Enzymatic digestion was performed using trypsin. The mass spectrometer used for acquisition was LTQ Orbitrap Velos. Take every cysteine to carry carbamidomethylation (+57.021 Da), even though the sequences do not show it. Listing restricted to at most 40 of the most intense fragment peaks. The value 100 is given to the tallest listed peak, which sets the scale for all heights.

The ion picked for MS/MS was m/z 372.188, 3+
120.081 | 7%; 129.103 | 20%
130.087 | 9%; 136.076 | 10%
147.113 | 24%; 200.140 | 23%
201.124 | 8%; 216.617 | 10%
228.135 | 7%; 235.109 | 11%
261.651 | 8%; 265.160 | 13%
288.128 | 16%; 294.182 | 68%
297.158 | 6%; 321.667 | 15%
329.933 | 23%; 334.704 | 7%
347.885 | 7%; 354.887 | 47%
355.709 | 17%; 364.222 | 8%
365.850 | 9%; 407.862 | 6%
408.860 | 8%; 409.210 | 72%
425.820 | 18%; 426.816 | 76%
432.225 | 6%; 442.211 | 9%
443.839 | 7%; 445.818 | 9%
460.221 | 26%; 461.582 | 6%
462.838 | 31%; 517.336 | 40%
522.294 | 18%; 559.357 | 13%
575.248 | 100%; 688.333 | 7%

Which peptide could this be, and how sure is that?
EGKYDLDFK (prob. 0.99)

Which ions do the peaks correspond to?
[(120.08, "Imm-F"), (129.10, "y1-H2O"), (130.09, "y1-NH3"), (136.08, "Imm-Y"), (147.11, "y1"), (261.65, "y4++"), (288.13, "b5-H2O++"), (294.18, "y2"), (297.16, "b3-H2O"), (409.21, "y3"), (460.22, "b4-H2O"), (522.29, "y4"), (575.25, "b5-H2O"), (688.33, "b6-H2O")]

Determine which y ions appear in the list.
y1, y2, y3 and y4.